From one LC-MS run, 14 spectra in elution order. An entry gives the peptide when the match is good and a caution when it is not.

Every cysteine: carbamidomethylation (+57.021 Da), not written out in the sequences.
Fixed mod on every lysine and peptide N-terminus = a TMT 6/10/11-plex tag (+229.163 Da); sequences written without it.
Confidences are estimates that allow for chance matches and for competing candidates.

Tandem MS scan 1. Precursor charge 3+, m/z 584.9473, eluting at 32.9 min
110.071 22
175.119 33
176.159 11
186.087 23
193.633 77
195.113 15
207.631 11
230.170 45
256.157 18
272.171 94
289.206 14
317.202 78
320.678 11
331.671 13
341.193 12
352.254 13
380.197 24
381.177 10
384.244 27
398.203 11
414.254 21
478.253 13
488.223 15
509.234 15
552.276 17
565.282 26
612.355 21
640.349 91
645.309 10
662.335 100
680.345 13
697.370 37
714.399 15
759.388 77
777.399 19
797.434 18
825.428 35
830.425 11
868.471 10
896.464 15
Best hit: SPPEGQAPPSHS(ph)PR (0.99)
PTMs: phosphorylation on S12
Assignments: 175.119 is y1+, 272.171 is y2+, 317.202 is b1+, 414.254 is b2+, 640.349 is b4+, 697.370 is b5+, 825.428 is b6+, 896.464 is b7+, 341.193 is y3-H3PO4+, 478.253 is y4-H3PO4+, 565.282 is y5-H3PO4+, 662.335 is y6-H3PO4+, 331.671 is y6-H3PO4++, 759.388 is y7-H3PO4+, 380.197 is y7-H3PO4++, 830.425 is y8-H3PO4+, 289.206 is a1+, 612.355 is a4+, 797.434 is a6+, 868.471 is a7+, 186.087 is int. GQ, 195.113 is int. PP, 381.177 is int. PPEG, 509.234 is int. PPEGQ, 110.071 is H immonium, 230.170 is whole tag

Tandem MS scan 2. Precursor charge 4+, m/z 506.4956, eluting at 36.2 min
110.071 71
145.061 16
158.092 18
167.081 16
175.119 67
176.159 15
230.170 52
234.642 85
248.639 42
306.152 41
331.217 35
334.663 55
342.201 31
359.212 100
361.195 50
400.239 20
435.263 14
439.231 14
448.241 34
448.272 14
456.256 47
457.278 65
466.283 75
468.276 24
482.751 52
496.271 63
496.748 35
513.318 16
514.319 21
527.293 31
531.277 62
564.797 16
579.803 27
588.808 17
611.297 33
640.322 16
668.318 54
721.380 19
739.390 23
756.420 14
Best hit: EHN(deam)GVPPS(ph)PDRAPPSR (0.90)
PTMs: deamidation on N3 and phosphorylation on S8
Assignments: 175.119 is y1+, 456.256 is y4+, 527.293 is y5+, 342.201 is y6++, 448.241 is y8++, 359.212 is b1+, 496.271 is b2+, 248.639 is b2++, 611.297 is b3+, 306.152 is b3++, 668.318 is b4+, 334.663 is b4++, 158.092 is y1-NH3+, 439.231 is y4-NH3+, 482.751 is y9-H3PO4++, 531.277 is y10-H3PO4++, 579.803 is y11-H3PO4++, 331.217 is a1+, 468.276 is a2+, 640.322 is a4+, 110.071 is H immonium, 230.170 is whole tag

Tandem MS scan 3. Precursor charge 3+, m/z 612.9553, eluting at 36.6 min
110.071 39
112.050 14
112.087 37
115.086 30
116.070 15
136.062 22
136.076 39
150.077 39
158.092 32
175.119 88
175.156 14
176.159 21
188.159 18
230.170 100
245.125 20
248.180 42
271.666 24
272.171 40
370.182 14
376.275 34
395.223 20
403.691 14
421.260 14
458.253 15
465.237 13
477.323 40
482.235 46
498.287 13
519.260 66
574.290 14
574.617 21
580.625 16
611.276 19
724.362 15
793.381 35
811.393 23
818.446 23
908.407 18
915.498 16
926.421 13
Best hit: SSDRRN(deam)S(ph)LEGYSR (0.45) or SSDRRNS(ph)LEGYSR selected as M+1 (0.35) or S(ph)SDRRNSLEGYSR selected as M+1 (0.05)
Assignments for the first candidate: 175.119 is y1+, 482.235 is y4+, 611.276 is y5+, 724.362 is y6+, 519.260 is b3+, 158.092 is y1-NH3+, 245.125 is y2-NH3+, 793.381 is y7-H3PO4+, 908.407 is y8-H3PO4+, 465.237 is b6-NH3++, 112.087 is R-NH3 immonium, 136.076 is Y immonium, 230.170 is whole tag

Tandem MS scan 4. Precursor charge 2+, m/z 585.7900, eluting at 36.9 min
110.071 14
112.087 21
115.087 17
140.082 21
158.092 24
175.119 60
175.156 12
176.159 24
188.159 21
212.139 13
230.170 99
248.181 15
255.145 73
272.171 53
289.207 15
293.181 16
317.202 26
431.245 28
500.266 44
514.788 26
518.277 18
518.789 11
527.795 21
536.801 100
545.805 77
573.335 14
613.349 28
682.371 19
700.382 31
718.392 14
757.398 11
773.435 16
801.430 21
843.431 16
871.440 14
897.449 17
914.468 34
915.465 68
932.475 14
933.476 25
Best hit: SNSLST(ph)PR (0.50) or SNS(ph)LSTPR (0.40) or SNSLS(ph)TPR (0.05)
Assignments for the first candidate: 175.119 is y1+, 272.171 is y2+, 317.202 is b1+, 431.245 is b2+, 518.277 is b3+, 718.392 is b5+, 158.092 is y1-NH3+, 255.145 is y2-NH3+, 500.266 is b3-H2O+, 613.349 is b4-H2O+, 700.382 is b5-H2O+, 801.430 is b6-H3PO4+, 289.207 is a1+, 536.801 is prec-H3PO4++, 112.087 is R-NH3 immonium, 230.170 is whole tag

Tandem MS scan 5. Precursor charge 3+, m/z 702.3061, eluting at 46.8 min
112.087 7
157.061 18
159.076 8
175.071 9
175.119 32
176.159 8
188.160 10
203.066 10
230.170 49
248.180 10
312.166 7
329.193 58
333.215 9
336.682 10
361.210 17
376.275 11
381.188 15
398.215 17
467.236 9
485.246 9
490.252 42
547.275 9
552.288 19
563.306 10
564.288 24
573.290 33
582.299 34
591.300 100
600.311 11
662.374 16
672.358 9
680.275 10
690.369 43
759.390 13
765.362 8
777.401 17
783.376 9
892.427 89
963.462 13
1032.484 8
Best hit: METVSNASSSSNPSS(ph)PGR selected as M+1 (0.60) or METVSN(deam)AS(ph)SSSNPSSPGR (0.35)
Assignments for the first candidate: 175.119 is y1+, 329.193 is y3+, 680.275 is y6+, 361.210 is b1+, 490.252 is b2+, 591.300 is b3+, 690.369 is b4+, 777.401 is b5+, 312.166 is y3-NH3+, 398.215 is y4-H3PO4+, 485.246 is y5-H3PO4+, 582.299 is y6-H3PO4+, 783.376 is y8-H3PO4+, 573.290 is b3-H2O+, 672.358 is b4-H2O+, 759.390 is b5-H2O+, 1032.484 is b8-NH3+, 333.215 is a1+, 563.306 is a3+, 662.374 is a4+, 157.061 is int. SS-H2O, 159.076 is int. AS, 175.071 is int. SS, 112.087 is R-NH3 immonium, 230.170 is whole tag

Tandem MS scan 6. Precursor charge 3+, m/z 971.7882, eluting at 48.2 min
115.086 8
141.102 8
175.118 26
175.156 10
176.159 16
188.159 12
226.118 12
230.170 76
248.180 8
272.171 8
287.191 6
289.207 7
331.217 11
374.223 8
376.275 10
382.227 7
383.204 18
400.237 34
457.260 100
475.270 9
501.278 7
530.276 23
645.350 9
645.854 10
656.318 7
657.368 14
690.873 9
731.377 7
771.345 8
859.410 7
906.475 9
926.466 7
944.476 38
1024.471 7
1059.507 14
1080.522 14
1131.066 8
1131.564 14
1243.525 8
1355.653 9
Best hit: SGTPPRQGS(ph)IT(ph)SPQAN(deam)EQSVTPQR (0.75) or SGTPPRQGSITS(ph)PQANEQS(ph)VTPQR selected as M+1 (0.05)
Assignments for the first candidate: 175.118 is y1+, 501.278 is y4+, 944.476 is y8+, 1059.507 is y9+, 1355.653 is y12+, 374.223 is b2+, 475.270 is b3+, 383.204 is y3-NH3+, 926.466 is y8-H2O+, 457.260 is b3-H2O+, 289.207 is a1+, 226.118 is int. PQ, 230.170 is whole tag

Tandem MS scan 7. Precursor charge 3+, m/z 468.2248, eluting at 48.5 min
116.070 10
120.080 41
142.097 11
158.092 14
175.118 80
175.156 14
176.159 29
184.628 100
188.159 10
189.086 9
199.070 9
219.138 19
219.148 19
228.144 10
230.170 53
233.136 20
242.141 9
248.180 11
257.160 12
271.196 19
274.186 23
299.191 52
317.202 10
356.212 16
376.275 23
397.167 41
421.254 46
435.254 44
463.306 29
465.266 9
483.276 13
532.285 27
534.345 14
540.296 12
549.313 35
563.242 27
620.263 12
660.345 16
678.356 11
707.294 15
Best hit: S(ph)PSGSEQFVR (0.98)
PTMs: phosphorylation on S1
Assignments: 175.118 is y1+, 274.186 is y2+, 421.254 is y3+, 549.313 is y4+, 678.356 is y5+, 397.167 is b1+, 158.092 is y1-NH3+, 257.160 is y2-NH3+, 532.285 is y4-NH3+, 660.345 is y5-H2O+, 483.276 is b3-H3PO4+, 563.242 is b3-H2O+, 540.296 is b4-H3PO4+, 620.263 is b4-H2O+, 707.294 is b5-H2O+, 120.080 is F immonium, 230.170 is whole tag

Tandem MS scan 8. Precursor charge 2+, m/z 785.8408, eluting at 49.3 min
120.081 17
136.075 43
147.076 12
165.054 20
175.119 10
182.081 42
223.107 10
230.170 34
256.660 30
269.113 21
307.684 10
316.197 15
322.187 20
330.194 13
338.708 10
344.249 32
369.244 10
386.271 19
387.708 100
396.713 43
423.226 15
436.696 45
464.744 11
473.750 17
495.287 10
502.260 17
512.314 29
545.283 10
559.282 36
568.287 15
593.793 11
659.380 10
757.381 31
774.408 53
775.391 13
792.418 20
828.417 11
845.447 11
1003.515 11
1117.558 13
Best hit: RGS(ph)FDATGNSSY (0.90)
PTMs: phosphorylation on S3
Assignments: 182.081 is y1+, 269.113 is y2+, 386.271 is b1+, 512.314 is b3-H3PO4+, 659.380 is b4-H3PO4+, 774.408 is b5-H3PO4+, 845.447 is b6-H3PO4+, 423.226 is b6-H3PO4++, 473.750 is b7-H3PO4++, 1003.515 is b8-H3PO4+, 502.260 is b8-H3PO4++, 1117.558 is b9-H3PO4+, 559.282 is b9-H3PO4++, 120.081 is F immonium, 136.075 is Y immonium, 230.170 is whole tag

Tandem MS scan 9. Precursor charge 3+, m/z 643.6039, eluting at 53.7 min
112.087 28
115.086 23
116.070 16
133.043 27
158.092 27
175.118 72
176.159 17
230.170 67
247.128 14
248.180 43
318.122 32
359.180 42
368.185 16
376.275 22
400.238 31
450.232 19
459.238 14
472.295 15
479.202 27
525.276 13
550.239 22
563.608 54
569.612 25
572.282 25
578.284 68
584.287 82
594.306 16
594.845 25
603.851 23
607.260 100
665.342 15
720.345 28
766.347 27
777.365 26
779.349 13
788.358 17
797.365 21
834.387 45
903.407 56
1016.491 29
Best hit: TS(ph)CRLS(ph)GGLGAGSCR selected as M+1 (0.60) or T(ph)SCRLS(ph)GGLGAGSCR selected as M+1 (0.35)
Assignments for the first candidate: 175.118 is y1+, 479.202 is y4+, 550.239 is y5+, 607.260 is y6+, 720.345 is y7+, 777.365 is y8+, 834.387 is y9+, 158.092 is y1-NH3+, 318.122 is y2-NH3+, 903.407 is y10-H3PO4+, 1016.491 is y11-H3PO4+, 400.238 is b2-H3PO4+, 112.087 is R-NH3 immonium, 133.043 is C(cam) immonium, 230.170 is whole tag

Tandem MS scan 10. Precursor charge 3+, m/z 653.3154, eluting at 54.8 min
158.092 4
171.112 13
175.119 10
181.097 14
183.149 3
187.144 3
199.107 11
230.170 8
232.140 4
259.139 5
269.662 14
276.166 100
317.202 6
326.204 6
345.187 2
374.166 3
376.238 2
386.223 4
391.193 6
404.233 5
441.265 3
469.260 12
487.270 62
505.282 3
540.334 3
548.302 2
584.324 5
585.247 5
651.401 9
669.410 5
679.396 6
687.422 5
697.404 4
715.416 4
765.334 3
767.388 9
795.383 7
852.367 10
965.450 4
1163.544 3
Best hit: SSTPLPTIS(ph)SSAEN(deam)TR (0.80)
Assignments: 175.119 is y1+, 276.166 is y2+, 391.193 is y3+, 765.334 is y7+, 317.202 is b1+, 404.233 is b2+, 505.282 is b3+, 715.416 is b5+, 158.092 is y1-NH3+, 259.139 is y2-NH3+, 374.166 is y3-NH3+, 386.223 is b2-H2O+, 487.270 is b3-H2O+, 584.324 is b4-H2O+, 697.404 is b5-H2O+, 376.238 is a2+, 687.422 is a5+, 171.112 is int. TP-CO, 181.097 is int. TP-H2O, 199.107 is int. TP, 230.170 is whole tag

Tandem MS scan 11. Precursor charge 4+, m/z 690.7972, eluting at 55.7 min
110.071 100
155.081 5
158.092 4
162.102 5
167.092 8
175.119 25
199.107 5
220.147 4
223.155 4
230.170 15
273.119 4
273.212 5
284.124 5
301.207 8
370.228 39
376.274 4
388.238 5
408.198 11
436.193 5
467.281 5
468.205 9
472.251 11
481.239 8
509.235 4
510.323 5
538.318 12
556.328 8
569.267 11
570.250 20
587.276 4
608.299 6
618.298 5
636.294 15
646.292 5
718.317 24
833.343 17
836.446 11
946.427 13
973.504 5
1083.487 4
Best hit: AS(ph)PAPGSGHPEGPGAHLDMN(deam)S(ph)LDR (0.90)
PTMs: phosphorylation on S2, deamidation on N20 and phosphorylation on S21
Assignments: 175.119 is y1+, 301.207 is b1+, 468.205 is b2+, 636.294 is b4+, 158.092 is y1-NH3+, 273.119 is y2-NH3+, 472.251 is y4-H3PO4+, 587.276 is y5-H3PO4+, 718.317 is y6-H3PO4+, 833.343 is y7-H3PO4+, 946.427 is y8-H3PO4+, 1083.487 is y9-H3PO4+, 370.228 is b2-H3PO4+, 467.281 is b3-H3PO4+, 538.318 is b4-H3PO4+, 836.446 is b8-H3PO4+, 973.504 is b9-H3PO4+, 273.212 is a1+, 608.299 is a4+, 155.081 is int. PG, 284.124 is int. PEG, 436.193 is int. PGSGH, 509.235 is int. PEGPGA, 110.071 is H immonium, 230.170 is whole tag

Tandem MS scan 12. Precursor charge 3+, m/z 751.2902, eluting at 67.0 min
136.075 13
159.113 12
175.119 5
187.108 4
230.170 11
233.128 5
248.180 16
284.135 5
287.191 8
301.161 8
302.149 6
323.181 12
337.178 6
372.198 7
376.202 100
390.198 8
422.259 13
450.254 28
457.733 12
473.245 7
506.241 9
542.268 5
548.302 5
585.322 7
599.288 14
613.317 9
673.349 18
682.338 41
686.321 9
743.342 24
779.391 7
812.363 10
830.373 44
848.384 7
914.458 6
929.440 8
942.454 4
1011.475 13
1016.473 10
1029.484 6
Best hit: GYYS(ph)PYS(ph)VSGSGSTAGS(ph)R (0.30) or GYYS(ph)PYSVS(ph)GSGSTAGS(ph)R (0.20) or GYYS(ph)PYSVSGS(ph)GSTAGS(ph)R (0.15) or GYYS(ph)PYSVSGSGS(ph)TAGS(ph)R (0.15)
Assignments for the first candidate: 175.119 is y1+, 287.191 is b1+, 450.254 is b2+, 613.317 is b3+, 301.161 is y3-H3PO4+, 372.198 is y4-H3PO4+, 473.245 is y5-H3PO4+, 848.384 is y10-H3PO4+, 682.338 is b4-H3PO4+, 779.391 is b5-H3PO4+, 942.454 is b6-H3PO4+, 422.259 is a2+, 585.322 is a3+, 136.075 is Y immonium, 230.170 is whole tag

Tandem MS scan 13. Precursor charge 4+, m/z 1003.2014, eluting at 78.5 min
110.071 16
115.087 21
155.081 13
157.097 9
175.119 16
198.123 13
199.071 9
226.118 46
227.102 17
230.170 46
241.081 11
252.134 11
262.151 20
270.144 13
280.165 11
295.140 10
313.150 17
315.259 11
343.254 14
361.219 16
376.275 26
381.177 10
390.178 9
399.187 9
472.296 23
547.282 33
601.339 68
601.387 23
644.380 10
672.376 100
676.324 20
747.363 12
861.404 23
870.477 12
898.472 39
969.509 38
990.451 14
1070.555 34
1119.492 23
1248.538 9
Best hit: IEEAPEATPQPSQPGPSS(ph)PISLS(ph)AEEENAEGEVSR selected as M+1 (0.20) or IEEAPEATPQPS(ph)QPGPSS(ph)PISLSAEEENAEGEVSR selected as M+1 (0.15) or IEEAPEATPQPSQPGPSS(ph)PIS(ph)LSAEEENAEGEVSR selected as M+1 (0.15) or IEEAPEATPQPSQPGPS(ph)S(ph)PISLSAEEENAEGEVSR selected as M+1 (0.15)
Assignments for the first candidate: 175.119 is y1+, 262.151 is y2+, 361.219 is y3+, 547.282 is y5+, 676.324 is y6+, 747.363 is y7+, 861.404 is y8+, 990.451 is y9+, 1119.492 is y10+, 1248.538 is y11+, 343.254 is b1+, 472.296 is b2+, 601.339 is b3+, 672.376 is b4+, 898.472 is b6+, 969.509 is b7+, 1070.555 is b8+, 315.259 is a1+, 644.380 is a4+, 870.477 is a6+, 155.081 is int. PG, 198.123 is int. PQ-CO, 226.118 is int. PQ, 227.102 is int. PE, 252.134 is int. PGP, 270.144 is int. ATP, 295.140 is int. QPS-H2O, 313.150 is int. QPS, 399.187 is int. PEAT, 230.170 is whole tag

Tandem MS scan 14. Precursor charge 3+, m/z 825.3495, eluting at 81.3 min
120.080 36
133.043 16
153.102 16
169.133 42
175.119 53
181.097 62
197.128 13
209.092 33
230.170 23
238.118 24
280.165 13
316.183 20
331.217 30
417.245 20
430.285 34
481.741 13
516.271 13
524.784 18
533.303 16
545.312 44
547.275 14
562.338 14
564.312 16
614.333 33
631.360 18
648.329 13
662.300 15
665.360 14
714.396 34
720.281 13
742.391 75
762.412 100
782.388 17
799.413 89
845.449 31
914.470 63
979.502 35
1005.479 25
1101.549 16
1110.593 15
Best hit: no reliable match

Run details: In terms of species, the sample is from Homo sapiens. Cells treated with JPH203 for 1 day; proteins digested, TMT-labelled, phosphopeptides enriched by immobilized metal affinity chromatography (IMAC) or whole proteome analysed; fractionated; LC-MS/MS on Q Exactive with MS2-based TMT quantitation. Experimental condition: strain: KKU-213; material: biliary tract cancer cells; extract: IMAC phosphopeptide enrichment. Proteins were digested with trypsin. Instrument of acquisition: Q Exactive.